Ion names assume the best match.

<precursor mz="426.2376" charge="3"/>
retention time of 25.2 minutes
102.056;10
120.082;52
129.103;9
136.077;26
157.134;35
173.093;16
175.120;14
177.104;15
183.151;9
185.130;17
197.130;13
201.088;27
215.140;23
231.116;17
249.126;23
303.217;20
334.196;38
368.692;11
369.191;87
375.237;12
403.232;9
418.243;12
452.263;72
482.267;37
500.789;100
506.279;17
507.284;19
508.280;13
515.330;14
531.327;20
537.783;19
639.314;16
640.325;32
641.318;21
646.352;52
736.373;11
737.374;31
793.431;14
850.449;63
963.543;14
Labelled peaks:
mz,ion
850.449,y7
646.352,y5
120.082,immonium F
482.267,y8++
157.134,a2
303.217,y2
531.327,y4
537.783,y9-H2O++
185.130,b2
963.543,y8
793.431,y6
418.243,y3
102.056,immonium E
129.103,y1-H2O
Match: LAELGFDIDRK
Probability correct: 0.99
Runners-up: -
Elemental formula: C57H93N15O18 | Calculated mass: 1275.6823 Da | Matched intensity: 35% | Bonds covered: 8 of 10 | Protein match: Large ribosomal subunit protein bL9 (rplI, A0A4P6HLC9) | Observed mass: 1275.691 Da | Order not shown by the fragments: L1-A2, R10-K11

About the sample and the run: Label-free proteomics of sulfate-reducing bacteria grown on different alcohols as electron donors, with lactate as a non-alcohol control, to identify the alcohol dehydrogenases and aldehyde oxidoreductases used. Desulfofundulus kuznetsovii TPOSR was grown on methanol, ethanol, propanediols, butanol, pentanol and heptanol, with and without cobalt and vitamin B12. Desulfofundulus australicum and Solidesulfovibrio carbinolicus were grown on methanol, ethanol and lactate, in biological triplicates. enzyme=trypsin. MS2 spectra: HCD, acquired on Orbitrap Exploris 480.